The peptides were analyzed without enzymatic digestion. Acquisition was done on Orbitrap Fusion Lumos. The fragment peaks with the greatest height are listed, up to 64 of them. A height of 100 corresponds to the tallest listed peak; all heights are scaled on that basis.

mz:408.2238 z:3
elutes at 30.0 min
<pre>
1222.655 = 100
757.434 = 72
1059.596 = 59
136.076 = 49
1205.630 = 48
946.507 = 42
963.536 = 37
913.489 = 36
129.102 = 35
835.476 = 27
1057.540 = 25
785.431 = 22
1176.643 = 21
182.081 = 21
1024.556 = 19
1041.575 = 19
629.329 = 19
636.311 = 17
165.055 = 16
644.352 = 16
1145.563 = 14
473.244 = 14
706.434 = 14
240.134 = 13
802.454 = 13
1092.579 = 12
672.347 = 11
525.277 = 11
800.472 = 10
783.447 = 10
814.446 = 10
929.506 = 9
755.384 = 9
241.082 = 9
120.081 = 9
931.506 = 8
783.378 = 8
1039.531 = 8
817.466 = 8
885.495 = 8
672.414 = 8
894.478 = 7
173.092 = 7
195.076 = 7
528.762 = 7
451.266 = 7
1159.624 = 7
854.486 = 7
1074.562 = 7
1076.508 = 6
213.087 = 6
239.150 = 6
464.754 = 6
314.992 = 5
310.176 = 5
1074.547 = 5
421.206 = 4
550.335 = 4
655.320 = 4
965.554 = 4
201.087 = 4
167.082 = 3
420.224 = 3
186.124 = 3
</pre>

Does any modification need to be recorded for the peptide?
Yes. The peptide carries the following: cyclisation to pyroglutamate on the N-terminus.

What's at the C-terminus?
Y, that is, tyrosine.

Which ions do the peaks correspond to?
[(182.081, "y1 +Y"), (310.176, "y2 +K"), (854.486, "y6"), (241.082, "b2 +(-17.03)-QE"), (525.277, "b4 +KR"), (672.347, "b5 +F"), (785.431, "b6 +I"), (913.489, "b7 +Q"), (1041.575, "b8 +K"), (420.224, "y3-H2O"), (421.206, "y3-NH3"), (965.554, "y7-NH3"), (655.320, "b5-NH3"), (1024.556, "b8-NH3"), (213.087, "a2"), (644.352, "a5"), (757.434, "a6"), (885.495, "a7"), (1222.655, "prec"), (120.081, "F immonium"), (136.076, "Y immonium")]

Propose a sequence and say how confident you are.
  (-17.03)-QEKRFIQKY (confidence 99%)